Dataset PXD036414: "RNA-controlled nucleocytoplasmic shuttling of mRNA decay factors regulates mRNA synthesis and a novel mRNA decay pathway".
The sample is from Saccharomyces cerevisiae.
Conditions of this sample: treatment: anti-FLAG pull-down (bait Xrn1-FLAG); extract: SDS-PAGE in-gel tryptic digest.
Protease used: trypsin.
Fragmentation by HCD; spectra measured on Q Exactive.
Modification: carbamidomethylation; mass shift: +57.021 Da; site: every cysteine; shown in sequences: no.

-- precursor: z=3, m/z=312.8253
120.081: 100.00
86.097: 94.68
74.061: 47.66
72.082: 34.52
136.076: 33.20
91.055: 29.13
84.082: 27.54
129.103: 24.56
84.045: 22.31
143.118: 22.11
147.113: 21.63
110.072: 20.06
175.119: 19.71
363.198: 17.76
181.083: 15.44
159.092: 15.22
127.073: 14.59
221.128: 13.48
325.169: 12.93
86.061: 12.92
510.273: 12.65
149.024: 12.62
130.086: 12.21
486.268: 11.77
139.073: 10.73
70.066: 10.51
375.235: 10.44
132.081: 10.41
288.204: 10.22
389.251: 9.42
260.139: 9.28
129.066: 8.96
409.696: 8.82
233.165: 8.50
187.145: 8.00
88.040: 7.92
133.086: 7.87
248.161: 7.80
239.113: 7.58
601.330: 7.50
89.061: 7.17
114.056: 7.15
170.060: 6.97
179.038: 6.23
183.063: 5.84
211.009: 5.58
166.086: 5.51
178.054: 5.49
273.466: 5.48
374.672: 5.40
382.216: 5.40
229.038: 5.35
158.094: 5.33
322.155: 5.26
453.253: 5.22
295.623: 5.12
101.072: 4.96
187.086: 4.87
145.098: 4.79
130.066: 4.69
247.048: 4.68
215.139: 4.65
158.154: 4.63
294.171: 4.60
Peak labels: y1 +K = 147.113; y1 2+ = 74.061; y2 +T = 248.161; y4 +TH = 486.268; y5 2+ +Y = 325.169; y1-H2O = 129.103; y1-NH3 = 130.086; y6-NH3 2+ = 409.696; a2 = 260.139; immonium K-NH3 = 84.082; immonium H = 110.072; immonium Y = 136.076; immonium W = 159.092
Potential peptides:
* TWYTHTK [0.95]
Molecular formula: C44H61N11O12 | Monoisotopic mass: 935.4501 Da | Precursor mass error: +4.2 ppm | Explained intensity: 27% | Cleavages seen: 4 of 6 | Taxon: Saccharomyces cerevisiae